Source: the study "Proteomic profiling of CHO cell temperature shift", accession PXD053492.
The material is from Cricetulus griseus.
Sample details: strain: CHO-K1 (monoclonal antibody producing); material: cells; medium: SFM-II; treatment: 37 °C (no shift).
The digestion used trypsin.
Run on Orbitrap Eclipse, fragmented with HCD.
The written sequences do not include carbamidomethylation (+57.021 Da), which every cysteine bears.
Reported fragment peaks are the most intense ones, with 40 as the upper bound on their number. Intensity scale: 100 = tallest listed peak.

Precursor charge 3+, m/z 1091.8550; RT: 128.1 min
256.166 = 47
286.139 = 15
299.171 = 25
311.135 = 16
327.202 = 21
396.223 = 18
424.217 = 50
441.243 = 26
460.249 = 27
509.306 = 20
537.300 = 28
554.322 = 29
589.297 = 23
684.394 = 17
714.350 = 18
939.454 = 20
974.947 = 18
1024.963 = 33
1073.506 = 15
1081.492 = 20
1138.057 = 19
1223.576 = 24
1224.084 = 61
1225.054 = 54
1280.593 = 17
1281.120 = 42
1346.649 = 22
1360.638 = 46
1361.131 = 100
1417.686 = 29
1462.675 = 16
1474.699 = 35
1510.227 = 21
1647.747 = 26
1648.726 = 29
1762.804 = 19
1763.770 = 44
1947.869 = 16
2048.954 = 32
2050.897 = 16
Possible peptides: none found
Precursor neutral mass: 3272.543 Da